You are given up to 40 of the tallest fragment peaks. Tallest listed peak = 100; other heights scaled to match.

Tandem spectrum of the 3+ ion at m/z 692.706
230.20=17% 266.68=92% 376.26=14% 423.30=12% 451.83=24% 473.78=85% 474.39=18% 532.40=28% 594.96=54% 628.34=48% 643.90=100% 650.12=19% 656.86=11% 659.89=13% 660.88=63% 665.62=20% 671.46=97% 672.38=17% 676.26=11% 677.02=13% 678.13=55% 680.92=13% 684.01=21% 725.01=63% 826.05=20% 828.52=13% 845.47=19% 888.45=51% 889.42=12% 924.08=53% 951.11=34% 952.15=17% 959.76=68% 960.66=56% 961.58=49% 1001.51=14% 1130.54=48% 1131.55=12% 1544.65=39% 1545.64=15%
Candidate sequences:
#1 [+229.1629]-PVSDMELETPTDK[+229.1629]R [very strong]
Mods: a TMT 6/10/11-plex tag on the N-terminus and a TMT 6/10/11-plex tag on K13
Theoretical neutral mass: 2075.0975 Da
Backbone bonds with an ion: 7 of 13
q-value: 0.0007
Organism: Homo sapiens
Precursor neutral mass: 2075.096 Da
Order not shown by the fragments: P1-V2, S3-D4, M5-E6, P10-D12, K13-R14
Assignments: y(2) (532.40) | y(2)^2 (266.68) | y(5) (845.47) | y(5)^2 (423.30) | y(6)^2 (473.78) | y(8)^2 (594.96) | y(10)^2 (725.01) | y(12)^2 (826.05) | b(4) (628.34) | b(6) (888.45) | b(7) (1001.51) | b(8) (1130.54) | b(12) (1544.65) | y(5)-NH3 (828.52) | b(6) isotope (889.42) | b(8) isotope (1131.55) | b(12) isotope (1545.64)

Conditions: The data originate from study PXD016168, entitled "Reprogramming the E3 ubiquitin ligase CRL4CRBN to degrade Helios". Sample species: Homo sapiens. Conditions of this sample: run type: fraction series; strain: Jurkat; material: cells; health: T-cell acute lymphoblastic leukemia cell line; time: 4 hours; tmt channels: vehicle (DMSO) x3, ALV1 1 µM, ALV2 1 µM; fraction: 5. The proteins had been digested by trypsin. Mass spectrometer: Orbitrap Fusion Lumos. Fragmentation method: CID. Low-resolution MS/MS; allow 0.5 m/z on fragment masses.